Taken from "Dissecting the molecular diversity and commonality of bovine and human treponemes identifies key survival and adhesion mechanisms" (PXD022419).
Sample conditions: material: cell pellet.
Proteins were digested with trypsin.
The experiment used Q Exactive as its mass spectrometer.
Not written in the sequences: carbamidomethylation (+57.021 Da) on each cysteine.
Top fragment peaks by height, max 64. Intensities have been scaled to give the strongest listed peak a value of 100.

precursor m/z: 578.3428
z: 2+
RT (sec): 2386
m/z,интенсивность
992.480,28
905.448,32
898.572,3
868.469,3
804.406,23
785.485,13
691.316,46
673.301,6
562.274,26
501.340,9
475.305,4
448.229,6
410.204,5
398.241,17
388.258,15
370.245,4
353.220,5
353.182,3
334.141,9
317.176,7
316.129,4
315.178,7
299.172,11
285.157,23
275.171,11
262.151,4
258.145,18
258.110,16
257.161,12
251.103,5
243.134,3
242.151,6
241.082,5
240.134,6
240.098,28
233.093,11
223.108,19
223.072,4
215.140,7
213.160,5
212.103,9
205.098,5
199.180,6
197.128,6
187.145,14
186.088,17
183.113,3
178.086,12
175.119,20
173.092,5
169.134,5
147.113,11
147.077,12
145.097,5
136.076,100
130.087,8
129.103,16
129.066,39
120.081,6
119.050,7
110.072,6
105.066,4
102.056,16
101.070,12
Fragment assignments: Q immonium at 101.07; a1 at 102.06; y1-H2O at 129.10; y1-NH3 at 130.09; y1 at 147.11; b2-H2O at 240.10; b2-NH3 at 241.08; y2-H2O at 257.16; b2 at 258.11; y2-NH3 at 258.15; y2 at 275.17; b3-H2O at 353.18; y3-H2O at 370.25; y3 at 388.26; b4-H2O at 410.20; y4 at 501.34; y7 at 785.49; y8 at 898.57
Putative IDs:
1. EQIGQVIIQK - very strong, 99%
Mods: none
Chemical formula: C51H90N14O16
Calculated monoisotopic mass: 1154.6659 Da
Precursor mass error: +4.4 ppm
Matched intensity: 25%
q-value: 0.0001
Measured neutral mass: 1154.671 Da
Probably mixed in: YSTIENWSR, charge 2, m/z 578.28; its peaks: y1 at 175.12; b2 at 251.10; y2 at 262.15; y3 at 448.23; y4 at 562.27; y5 at 691.32; y6 at 804.41; y7 at 905.45; y8 at 992.48